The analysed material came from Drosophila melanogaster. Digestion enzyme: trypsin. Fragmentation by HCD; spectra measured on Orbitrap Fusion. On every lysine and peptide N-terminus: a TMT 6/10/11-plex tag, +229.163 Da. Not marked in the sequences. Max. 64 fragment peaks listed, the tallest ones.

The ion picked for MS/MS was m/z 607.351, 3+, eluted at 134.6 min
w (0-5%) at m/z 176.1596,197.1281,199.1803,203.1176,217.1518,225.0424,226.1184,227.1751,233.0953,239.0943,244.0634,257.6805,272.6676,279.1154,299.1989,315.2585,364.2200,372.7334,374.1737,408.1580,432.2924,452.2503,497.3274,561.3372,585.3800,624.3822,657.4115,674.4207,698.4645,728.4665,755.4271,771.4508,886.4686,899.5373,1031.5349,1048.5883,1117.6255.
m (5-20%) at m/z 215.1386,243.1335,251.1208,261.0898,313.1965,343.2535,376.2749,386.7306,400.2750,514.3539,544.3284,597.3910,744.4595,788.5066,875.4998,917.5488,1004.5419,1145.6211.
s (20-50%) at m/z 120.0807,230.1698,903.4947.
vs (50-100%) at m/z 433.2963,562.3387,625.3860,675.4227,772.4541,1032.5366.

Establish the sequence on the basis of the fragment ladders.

Precursor m/z 607.351 at 3+ works out to 1819.031 Da neutral mass.

y ladder as read from the C-terminus, with water plus a proton (19.018) as the base:
y1 376.2749: +357.2571 = K(+229.16)
y2 433.2963: +57.0214 = G
y3 562.3387: +129.0424 = E
y4 675.4227: +113.0840 = L/I
y5 788.5066: +113.0839 = L/I
y6 917.5488: +129.0422 = E
y7 1048.5883: +131.0395 = M
Subtracting the last y ion from MH+: 771.45 = a gap (residues unknown)

The b ladder begins at 1.007 (a proton) and is read from the N-terminus:
b1 343.2535: +342.2462 = L/I with the terminal +229.16
b2 400.2750: +57.0215 = G
b3 497.3274: +97.0524 = P
b4 625.3860: +128.0586 = Q
b5 772.4541: +147.0681 = F
b6 903.4947: +131.0406 = M
b7 1032.5366: +129.0419 = E
b8 1145.6211: +113.0845 = L/I

The matched peptide reads LGPQFMEILEGK and has a calculated mass of 1819.032 Da. These steps cannot tell L from I.

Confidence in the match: confident, 99%
Assignments:
120.0807	imm(F)
199.1803	int. IL-CO
215.1386	int. EI-CO
217.1518	y2(2+)
226.1184	int. PQ
227.1751	int. IL
230.1698	intact tag
233.0953	int. ME-CO
243.1335	int. EI
251.1208	int. FM-CO
261.0898	int. ME
272.6676	y3-H2O(2+)
279.1154	int. FM
315.2585	a1
343.2535	b1
374.1737	int. MEI
376.2749	y1
400.2750	b2
408.1580	int. FME
433.2963	y2
497.3274	b3
544.3284	y3-H2O
562.3387	y3
597.3910	a4
625.3860	b4
657.4115	y4-H2O
675.4227	y4
744.4595	a5
755.4271	b5-NH3
772.4541	b5
788.5066	y5
875.4998	a6
886.4686	b6-NH3
899.5373	y6-H2O
903.4947	b6
917.5488	y6
1004.5419	a7
1032.5366	b7
1048.5883	y7
1117.6255	a8
1145.6211	b8